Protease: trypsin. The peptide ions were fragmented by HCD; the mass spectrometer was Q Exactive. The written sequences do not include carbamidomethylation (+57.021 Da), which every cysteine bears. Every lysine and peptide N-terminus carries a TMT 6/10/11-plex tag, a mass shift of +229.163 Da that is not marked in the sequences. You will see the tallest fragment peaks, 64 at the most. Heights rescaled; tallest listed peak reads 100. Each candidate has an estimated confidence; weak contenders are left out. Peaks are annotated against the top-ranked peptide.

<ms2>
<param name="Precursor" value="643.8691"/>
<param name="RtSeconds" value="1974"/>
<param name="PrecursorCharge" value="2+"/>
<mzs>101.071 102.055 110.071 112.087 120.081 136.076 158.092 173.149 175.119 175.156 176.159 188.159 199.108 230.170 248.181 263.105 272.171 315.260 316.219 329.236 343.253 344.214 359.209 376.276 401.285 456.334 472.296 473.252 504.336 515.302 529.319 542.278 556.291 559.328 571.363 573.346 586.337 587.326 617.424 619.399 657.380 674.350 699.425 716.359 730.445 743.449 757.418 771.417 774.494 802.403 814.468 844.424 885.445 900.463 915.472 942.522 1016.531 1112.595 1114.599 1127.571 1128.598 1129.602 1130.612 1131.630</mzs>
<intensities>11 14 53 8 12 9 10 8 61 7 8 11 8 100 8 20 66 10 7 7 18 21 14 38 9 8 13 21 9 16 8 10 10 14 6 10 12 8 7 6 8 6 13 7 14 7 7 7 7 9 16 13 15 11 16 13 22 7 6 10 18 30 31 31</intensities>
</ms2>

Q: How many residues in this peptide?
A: It has 10 residues.

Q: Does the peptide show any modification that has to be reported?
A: The answer is no.

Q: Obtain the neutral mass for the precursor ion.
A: The neutral mass is 1285.724 Da, from (m/z − 1.00728) × 2.

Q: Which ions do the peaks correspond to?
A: 175.119 -> y1; 814.468 -> y7; 473.252 -> b3; 586.337 -> b4; 657.380 -> b5; 771.417 -> b6; 900.463 -> b7; 1112.595 -> b9; 158.092 -> y1-NH3; 102.055 -> Imm-E; 112.087 -> Imm-R-NH3; 230.170 -> whole tag

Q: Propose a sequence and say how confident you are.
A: AGDLANELVR, 99%

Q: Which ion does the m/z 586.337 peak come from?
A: m/z 586.337, ion b4, the first 4 residues (AGDL), charge 1+.